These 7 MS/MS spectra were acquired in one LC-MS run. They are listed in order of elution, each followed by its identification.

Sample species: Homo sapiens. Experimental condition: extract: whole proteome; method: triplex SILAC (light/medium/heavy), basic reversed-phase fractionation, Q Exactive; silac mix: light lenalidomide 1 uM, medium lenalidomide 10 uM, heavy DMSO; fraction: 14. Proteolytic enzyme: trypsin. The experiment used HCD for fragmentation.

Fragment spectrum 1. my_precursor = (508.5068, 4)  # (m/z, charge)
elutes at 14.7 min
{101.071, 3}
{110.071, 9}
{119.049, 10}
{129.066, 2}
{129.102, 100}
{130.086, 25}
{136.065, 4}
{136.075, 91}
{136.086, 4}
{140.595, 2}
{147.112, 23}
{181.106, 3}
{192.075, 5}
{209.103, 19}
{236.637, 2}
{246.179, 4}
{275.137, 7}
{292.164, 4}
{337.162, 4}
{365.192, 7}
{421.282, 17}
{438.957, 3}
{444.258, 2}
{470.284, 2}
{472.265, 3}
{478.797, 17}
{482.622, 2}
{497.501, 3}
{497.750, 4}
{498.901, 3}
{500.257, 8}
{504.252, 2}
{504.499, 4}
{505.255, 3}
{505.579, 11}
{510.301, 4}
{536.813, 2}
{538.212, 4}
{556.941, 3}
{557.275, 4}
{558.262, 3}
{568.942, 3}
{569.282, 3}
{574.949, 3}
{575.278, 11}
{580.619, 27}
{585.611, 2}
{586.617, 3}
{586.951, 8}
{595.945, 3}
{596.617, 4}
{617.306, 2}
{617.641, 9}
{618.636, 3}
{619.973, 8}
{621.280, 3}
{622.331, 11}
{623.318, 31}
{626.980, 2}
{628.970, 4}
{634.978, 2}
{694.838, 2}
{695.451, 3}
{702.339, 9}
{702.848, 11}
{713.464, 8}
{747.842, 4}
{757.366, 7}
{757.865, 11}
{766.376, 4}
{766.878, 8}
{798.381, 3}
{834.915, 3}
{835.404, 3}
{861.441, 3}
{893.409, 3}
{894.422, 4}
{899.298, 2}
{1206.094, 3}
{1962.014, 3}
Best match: YKAHQC(+57.02)GDDDKTRPLVK
Confidence: secure
Identified fragments:
m/z 101.071: imm Q
m/z 110.071: imm H
m/z 129.102: y1-H2O
m/z 130.086: y1-NH3
m/z 136.075: imm Y
m/z 147.112: y1
m/z 181.106: int. AH-CO
m/z 209.103: int. AH
m/z 246.179: y2
m/z 275.137: b2-NH3
m/z 292.164: b2
m/z 337.162: int. AHQ
m/z 421.282: y7++
m/z 470.284: y8-NH3++
m/z 472.265: a4
m/z 478.797: y8++
m/z 500.257: b4
m/z 504.252: parent-NH3++++
m/z 504.499: parent-NH3++++ 13C
m/z 538.212: b9++
m/z 556.941: y14+++
m/z 557.275: y14+++ 13C
m/z 558.262: b14+++
m/z 580.619: y15+++
m/z 595.945: b15+++
m/z 622.331: y11++
m/z 623.318: y16+++
m/z 628.970: b16+++
m/z 695.451: y6-H2O
m/z 702.339: y12++
m/z 713.464: y6
m/z 757.366: y13-H2O++
m/z 757.865: y13-NH3++
m/z 766.376: y13++
m/z 766.878: y13++ 13C
m/z 834.915: y14++
m/z 893.409: b15++

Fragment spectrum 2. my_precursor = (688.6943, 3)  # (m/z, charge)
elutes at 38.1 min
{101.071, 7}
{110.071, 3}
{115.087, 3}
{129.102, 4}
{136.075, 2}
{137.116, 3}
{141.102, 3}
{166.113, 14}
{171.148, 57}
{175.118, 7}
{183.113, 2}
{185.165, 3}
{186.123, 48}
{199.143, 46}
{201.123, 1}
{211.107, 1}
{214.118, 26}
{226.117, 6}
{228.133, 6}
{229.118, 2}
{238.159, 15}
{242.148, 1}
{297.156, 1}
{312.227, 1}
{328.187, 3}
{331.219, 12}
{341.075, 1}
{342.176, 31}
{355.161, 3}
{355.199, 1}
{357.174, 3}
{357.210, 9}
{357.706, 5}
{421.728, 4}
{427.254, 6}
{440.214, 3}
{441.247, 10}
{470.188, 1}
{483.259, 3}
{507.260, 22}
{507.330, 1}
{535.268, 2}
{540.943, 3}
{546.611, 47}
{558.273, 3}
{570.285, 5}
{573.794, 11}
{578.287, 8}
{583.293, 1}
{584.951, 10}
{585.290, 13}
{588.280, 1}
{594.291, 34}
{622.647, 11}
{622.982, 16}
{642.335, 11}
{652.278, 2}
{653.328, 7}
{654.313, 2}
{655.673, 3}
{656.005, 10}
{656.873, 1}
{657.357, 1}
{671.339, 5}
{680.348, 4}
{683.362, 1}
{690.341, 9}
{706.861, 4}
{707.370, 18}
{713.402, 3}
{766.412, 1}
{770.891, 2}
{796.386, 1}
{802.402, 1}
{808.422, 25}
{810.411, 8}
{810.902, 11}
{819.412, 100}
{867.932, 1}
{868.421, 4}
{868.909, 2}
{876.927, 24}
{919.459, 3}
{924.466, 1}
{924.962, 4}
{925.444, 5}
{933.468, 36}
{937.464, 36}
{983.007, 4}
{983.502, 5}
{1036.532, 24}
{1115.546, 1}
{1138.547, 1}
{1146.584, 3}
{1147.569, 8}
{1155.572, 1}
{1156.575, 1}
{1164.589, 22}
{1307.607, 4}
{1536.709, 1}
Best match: VVIDPQEKPSEEPLGDRR
Confidence: secure
Identified fragments:
m/z 101.071: imm Q
m/z 166.113: y2++
m/z 171.148: a2
m/z 175.118: y1
m/z 199.143: b2
m/z 312.227: b3
m/z 328.187: int. VID
m/z 331.219: y2
m/z 355.161: int. PQE
m/z 355.199: int. EKP
m/z 421.728: y7++
m/z 427.254: b4
m/z 470.188: int. DPQE
m/z 578.287: y10++
m/z 584.951: y15+++
m/z 585.290: y15+++ 13C
m/z 622.647: y16+++
m/z 622.982: y16+++ 13C
m/z 642.335: y11++
m/z 655.673: y17+++
m/z 706.861: y12++
m/z 713.402: y6
m/z 770.891: y13++
m/z 810.411: y14-H2O++
m/z 810.902: y14-NH3++
m/z 819.412: y14++
m/z 868.421: y15-NH3++
m/z 876.927: y15++
m/z 924.466: y16-H2O++
m/z 924.962: y16-NH3++
m/z 933.468: y16++
m/z 983.007: y17++
m/z 983.502: y17++ 13C
m/z 1138.547: y10-NH3
m/z 1155.572: y10
m/z 1156.575: y10 13C

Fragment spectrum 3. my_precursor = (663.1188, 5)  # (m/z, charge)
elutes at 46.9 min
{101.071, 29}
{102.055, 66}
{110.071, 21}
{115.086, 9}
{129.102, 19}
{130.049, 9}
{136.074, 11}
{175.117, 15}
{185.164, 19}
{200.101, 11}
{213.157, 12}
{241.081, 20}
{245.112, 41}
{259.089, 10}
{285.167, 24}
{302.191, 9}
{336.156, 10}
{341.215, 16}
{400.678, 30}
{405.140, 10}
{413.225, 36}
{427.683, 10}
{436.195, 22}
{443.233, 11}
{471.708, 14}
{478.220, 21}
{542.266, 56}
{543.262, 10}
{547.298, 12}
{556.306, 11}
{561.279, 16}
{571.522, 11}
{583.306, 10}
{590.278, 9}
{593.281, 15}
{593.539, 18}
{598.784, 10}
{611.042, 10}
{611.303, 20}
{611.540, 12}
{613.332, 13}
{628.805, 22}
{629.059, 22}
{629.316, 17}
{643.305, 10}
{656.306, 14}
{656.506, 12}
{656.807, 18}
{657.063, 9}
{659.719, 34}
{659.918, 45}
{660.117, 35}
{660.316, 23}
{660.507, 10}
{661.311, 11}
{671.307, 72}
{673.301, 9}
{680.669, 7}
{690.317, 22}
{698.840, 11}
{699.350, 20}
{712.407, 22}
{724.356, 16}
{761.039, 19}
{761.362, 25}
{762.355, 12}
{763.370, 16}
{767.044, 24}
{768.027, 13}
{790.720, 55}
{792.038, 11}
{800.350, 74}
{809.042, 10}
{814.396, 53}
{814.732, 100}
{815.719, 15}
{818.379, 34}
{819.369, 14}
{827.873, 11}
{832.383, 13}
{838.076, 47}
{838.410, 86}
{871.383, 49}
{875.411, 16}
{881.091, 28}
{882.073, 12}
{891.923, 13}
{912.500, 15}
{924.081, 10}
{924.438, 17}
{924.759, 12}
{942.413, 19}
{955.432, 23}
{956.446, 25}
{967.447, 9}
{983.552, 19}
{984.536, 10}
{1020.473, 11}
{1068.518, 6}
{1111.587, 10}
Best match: RQQEEEAAAQMKEKEESIQLHQEAWER
Confidence: secure
Identified fragments:
m/z 101.071: imm Q
m/z 102.055: imm E
m/z 110.071: imm H
m/z 175.117: y1
m/z 200.101: int. AQ
m/z 241.081: int. EE-H2O
m/z 259.089: int. EE
m/z 285.167: b2
m/z 336.156: b5++
m/z 400.678: b6++
m/z 413.225: b3
m/z 427.683: b7-NH3++
m/z 436.195: b7++
m/z 471.708: b8++
m/z 478.220: y7++
m/z 542.266: b4
m/z 543.262: y4-H2O
m/z 561.279: y4
m/z 590.278: y9-NH3++
m/z 598.784: y9++
m/z 659.719: parent-NH3^5
m/z 659.918: parent-NH3^5 13C
m/z 660.117: parent-NH3^5 13C2
m/z 660.316: parent-NH3^5 13C3
m/z 671.307: b5
m/z 673.301: y5-NH3
m/z 680.669: y16+++
m/z 690.317: y5
m/z 698.840: y11++
m/z 724.356: y17+++
m/z 763.370: y12++
m/z 767.044: y18+++
m/z 790.720: y19+++
m/z 800.350: b6
m/z 814.396: y20+++
m/z 814.732: y20+++ 13C
m/z 818.379: y6
m/z 819.369: y13-NH3++
m/z 838.076: y21+++
m/z 838.410: y21+++ 13C
m/z 871.383: b7
m/z 881.091: y22+++
m/z 891.923: y14++
m/z 942.413: b8
m/z 955.432: y7
m/z 956.446: y15++
m/z 1068.518: y8

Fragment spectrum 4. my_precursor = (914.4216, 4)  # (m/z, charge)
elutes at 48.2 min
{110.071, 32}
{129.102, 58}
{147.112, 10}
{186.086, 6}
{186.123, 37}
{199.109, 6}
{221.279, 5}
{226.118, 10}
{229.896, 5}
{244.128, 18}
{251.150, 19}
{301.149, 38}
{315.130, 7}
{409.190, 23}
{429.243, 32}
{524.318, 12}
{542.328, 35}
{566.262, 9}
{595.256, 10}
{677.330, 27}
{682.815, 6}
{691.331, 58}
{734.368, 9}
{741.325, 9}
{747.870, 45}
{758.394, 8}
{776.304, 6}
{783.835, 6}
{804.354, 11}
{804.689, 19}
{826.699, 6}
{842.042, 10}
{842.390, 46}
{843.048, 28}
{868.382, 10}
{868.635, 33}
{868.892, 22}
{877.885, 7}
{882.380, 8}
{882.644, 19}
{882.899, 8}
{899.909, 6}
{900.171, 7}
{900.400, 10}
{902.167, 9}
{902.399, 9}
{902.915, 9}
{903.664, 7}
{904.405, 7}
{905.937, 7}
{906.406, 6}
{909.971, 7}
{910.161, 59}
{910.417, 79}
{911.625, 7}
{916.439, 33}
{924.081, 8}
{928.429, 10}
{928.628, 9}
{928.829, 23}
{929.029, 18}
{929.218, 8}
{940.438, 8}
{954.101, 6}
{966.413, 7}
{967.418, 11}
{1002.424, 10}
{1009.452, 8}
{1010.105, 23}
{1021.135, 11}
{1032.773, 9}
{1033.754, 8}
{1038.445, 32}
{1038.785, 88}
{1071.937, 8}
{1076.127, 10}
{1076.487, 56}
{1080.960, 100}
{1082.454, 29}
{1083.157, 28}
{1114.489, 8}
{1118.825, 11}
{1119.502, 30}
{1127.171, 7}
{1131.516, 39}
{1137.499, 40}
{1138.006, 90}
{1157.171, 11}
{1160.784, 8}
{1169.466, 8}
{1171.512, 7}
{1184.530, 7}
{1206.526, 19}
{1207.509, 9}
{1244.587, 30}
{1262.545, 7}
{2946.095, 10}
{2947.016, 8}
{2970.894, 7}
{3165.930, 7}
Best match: GKDKISEEEDLHLGTSFSAETNRRDEDADMMK
Confidence: probable
Identified fragments:
m/z 110.071: imm H
m/z 129.102: y1-H2O
m/z 147.112: y1
m/z 186.123: b2
m/z 301.149: b3
m/z 409.190: y3
m/z 429.243: b4
m/z 524.318: b5-H2O
m/z 542.328: b5
m/z 566.262: b10++
m/z 595.256: y5
m/z 682.815: b12-NH3++
m/z 691.331: b12++
m/z 741.325: y12++
m/z 747.870: b13++
m/z 758.394: b7
m/z 804.354: y21+++
m/z 804.689: y21+++ 13C
m/z 842.042: y22+++
m/z 910.161: parent-NH3++++
m/z 910.417: parent-NH3++++ 13C
m/z 966.413: y25+++
m/z 1009.452: y26+++
m/z 1038.445: y27+++
m/z 1038.785: y27+++ 13C
m/z 1071.937: y19-H2O++
m/z 1076.127: y28+++
m/z 1080.960: y19++
m/z 1114.489: b10-NH3
m/z 1118.825: y29+++
m/z 1131.516: b10
m/z 1137.499: y20++
m/z 1138.006: y20++ 13C
m/z 1157.171: y30+++
m/z 1244.587: b11

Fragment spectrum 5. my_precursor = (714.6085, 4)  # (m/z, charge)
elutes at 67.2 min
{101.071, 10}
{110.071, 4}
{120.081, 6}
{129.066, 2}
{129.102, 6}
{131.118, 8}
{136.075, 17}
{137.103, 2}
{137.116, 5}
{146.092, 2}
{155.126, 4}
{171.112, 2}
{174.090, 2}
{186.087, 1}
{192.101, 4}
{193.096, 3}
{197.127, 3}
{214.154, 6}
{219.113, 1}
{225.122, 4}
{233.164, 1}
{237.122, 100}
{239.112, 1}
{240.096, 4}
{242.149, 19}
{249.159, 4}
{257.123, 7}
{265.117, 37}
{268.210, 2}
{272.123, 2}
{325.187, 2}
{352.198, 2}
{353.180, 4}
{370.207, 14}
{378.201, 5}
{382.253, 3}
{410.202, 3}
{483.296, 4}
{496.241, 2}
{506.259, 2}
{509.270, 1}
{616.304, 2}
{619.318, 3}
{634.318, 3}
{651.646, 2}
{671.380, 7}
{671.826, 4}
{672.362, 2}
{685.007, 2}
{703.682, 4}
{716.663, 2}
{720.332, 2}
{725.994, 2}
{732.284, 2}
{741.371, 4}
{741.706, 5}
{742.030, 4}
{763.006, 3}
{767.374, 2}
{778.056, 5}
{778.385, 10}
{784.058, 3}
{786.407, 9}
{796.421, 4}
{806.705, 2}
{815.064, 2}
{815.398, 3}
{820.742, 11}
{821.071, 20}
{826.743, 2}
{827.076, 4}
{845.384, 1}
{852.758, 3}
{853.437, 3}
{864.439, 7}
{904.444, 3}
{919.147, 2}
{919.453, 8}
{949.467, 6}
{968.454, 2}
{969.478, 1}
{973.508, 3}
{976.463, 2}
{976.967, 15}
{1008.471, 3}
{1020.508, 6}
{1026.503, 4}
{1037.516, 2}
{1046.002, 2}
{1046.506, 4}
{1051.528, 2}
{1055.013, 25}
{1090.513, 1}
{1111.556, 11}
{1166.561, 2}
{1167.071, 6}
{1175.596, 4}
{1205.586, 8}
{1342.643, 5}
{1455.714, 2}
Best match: TYLQQIGVDM(+15.99)DKIHGQAYDSTTNLK
Confidence: probable
Identified fragments:
m/z 101.071: imm Q
m/z 110.071: imm H
m/z 129.102: y1-H2O
m/z 136.075: imm Y
m/z 237.122: a2
m/z 265.117: b2
m/z 378.201: b3
m/z 483.296: int. LQQI
m/z 506.259: b4
m/z 616.304: b5-H2O
m/z 634.318: b5
m/z 651.646: y17+++
m/z 703.682: y19+++
m/z 741.371: y20+++
m/z 741.706: y20+++ 13C
m/z 784.058: y21+++
m/z 826.743: y22+++
m/z 827.076: y22+++ 13C
m/z 864.439: y23+++
m/z 919.453: y16++
m/z 949.467: b17-NH3++
m/z 968.454: y17-NH3++
m/z 976.967: y17++
m/z 1026.503: y18++
m/z 1046.002: y19-H2O++
m/z 1046.506: y19-NH3++
m/z 1055.013: y19++
m/z 1111.556: y20++
m/z 1166.561: y21-H2O++
m/z 1167.071: y21-NH3++
m/z 1175.596: y21++

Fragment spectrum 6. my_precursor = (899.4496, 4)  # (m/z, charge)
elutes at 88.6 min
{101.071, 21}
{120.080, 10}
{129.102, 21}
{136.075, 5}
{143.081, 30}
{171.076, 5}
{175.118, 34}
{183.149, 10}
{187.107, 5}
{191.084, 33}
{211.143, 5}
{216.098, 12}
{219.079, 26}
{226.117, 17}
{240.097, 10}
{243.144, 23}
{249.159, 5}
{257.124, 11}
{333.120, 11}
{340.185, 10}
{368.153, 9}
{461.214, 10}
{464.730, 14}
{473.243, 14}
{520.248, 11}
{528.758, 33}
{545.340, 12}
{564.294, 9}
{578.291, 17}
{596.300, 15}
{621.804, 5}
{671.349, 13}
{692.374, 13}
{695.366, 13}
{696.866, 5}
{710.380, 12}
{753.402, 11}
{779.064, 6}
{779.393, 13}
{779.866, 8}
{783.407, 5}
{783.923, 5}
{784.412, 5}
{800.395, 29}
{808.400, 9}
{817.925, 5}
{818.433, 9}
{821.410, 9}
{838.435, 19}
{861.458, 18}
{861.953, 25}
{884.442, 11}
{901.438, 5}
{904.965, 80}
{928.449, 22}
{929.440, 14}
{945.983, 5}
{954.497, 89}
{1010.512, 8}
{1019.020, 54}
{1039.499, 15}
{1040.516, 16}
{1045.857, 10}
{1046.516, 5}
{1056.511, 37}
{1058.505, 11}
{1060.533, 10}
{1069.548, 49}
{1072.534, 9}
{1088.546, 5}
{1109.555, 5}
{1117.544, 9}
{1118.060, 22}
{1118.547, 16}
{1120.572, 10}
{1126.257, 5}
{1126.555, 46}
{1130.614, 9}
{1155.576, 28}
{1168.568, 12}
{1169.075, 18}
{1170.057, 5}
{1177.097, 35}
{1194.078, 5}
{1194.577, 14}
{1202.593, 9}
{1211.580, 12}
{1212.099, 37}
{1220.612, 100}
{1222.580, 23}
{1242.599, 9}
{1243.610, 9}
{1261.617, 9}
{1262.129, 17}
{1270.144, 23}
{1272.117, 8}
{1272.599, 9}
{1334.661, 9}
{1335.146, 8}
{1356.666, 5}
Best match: SMNKPLEQQVSTNTEVSSEIYQWVRDELKR
Confidence: secure
Identified fragments:
m/z 101.071: imm Q
m/z 136.075: imm Y
m/z 175.118: y1
m/z 183.149: int. PL-CO
m/z 187.107: int. VS
m/z 191.084: a2
m/z 211.143: int. PL
m/z 216.098: int. TN
m/z 219.079: b2
m/z 243.144: int. NK
m/z 257.124: int. QQ
m/z 333.120: b3
m/z 340.185: int. PLE
m/z 461.214: b4
m/z 464.730: b8++
m/z 520.248: b9-NH3++
m/z 528.758: b9++
m/z 545.340: y4
m/z 578.291: b10++
m/z 596.300: int. PLEQQ
m/z 621.804: b11++
m/z 671.349: b6
m/z 695.366: int. PLEQQV
m/z 696.866: y10++
m/z 753.402: y11++
m/z 779.866: b14++
m/z 800.395: b7
m/z 817.925: y12++
m/z 818.433: y12++ 13C
m/z 861.458: y13++
m/z 861.953: y13++ 13C
m/z 904.965: y14++
m/z 928.449: b8
m/z 945.983: y15-NH3++
m/z 954.497: y15++
m/z 1010.512: y16-NH3++
m/z 1019.020: y16++
m/z 1039.499: b9-NH3
m/z 1056.511: b9
m/z 1060.533: y17-H2O++
m/z 1069.548: y17++
m/z 1117.544: y18-H2O++
m/z 1118.060: y18-NH3++
m/z 1126.257: y28+++
m/z 1126.555: y18++
m/z 1155.576: b10
m/z 1168.568: y19-NH3++
m/z 1169.075: y19-NH3++ 13C
m/z 1177.097: y19++
m/z 1211.580: y20-H2O++
m/z 1212.099: y20-NH3++
m/z 1220.612: y20++
m/z 1242.599: b11
m/z 1243.610: b11 13C
m/z 1261.617: y21-NH3++
m/z 1262.129: y21-NH3++ 13C
m/z 1270.144: y21++

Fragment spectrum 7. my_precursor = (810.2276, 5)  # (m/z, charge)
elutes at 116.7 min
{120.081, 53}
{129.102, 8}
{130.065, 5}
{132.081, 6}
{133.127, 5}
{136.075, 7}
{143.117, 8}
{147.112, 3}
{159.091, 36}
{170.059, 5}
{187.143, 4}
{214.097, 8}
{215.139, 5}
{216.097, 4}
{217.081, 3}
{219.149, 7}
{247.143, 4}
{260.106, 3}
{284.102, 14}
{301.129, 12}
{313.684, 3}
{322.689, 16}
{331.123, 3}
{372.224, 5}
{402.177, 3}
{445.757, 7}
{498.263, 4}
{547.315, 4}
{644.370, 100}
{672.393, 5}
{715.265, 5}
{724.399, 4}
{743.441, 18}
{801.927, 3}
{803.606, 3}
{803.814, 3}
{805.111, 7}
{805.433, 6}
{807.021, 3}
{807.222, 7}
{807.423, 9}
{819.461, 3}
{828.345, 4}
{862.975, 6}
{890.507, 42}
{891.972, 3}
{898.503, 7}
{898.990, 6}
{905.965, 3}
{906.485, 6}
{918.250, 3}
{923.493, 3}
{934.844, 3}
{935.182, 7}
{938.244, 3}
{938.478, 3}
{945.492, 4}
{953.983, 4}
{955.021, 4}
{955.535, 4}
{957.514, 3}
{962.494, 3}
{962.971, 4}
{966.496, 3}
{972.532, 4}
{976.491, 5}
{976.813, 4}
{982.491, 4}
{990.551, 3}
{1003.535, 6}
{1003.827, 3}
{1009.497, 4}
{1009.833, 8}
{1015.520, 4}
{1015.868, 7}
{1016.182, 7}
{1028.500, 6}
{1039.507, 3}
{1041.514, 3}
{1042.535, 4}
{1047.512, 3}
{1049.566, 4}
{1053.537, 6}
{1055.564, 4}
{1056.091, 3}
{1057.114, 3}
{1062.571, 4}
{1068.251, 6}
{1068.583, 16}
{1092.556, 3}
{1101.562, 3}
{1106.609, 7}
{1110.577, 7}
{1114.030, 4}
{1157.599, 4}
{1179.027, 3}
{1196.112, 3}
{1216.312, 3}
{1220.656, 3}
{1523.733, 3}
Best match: WNTDNTLGTEISWENKLAEGLKLTLDTIFVPNTGKK
Confidence: probable
Identified fragments:
m/z 120.081: imm F
m/z 129.102: y1-H2O
m/z 147.112: y1
m/z 159.091: imm W
m/z 187.143: int. TL-CO
m/z 215.139: int. TL
m/z 216.097: int. NT
m/z 217.081: int. TD
m/z 219.149: int. FV-CO
m/z 247.143: int. FV
m/z 284.102: b2-NH3
m/z 301.129: b2
m/z 313.684: y6-H2O++
m/z 322.689: y6++
m/z 331.123: int. NTD
m/z 372.224: y7++
m/z 402.177: b3
m/z 445.757: y8++
m/z 498.263: int. PNTGK
m/z 547.315: y5
m/z 644.370: y6
m/z 715.265: b6-NH3
m/z 743.441: y7
m/z 828.345: b7-NH3
m/z 890.507: y8
m/z 934.844: y25+++
m/z 935.182: y25+++ 13C
m/z 972.532: y26+++
m/z 1015.520: b27+++
m/z 1028.500: b18-H2O++
m/z 1068.251: y29+++
m/z 1068.583: y29+++ 13C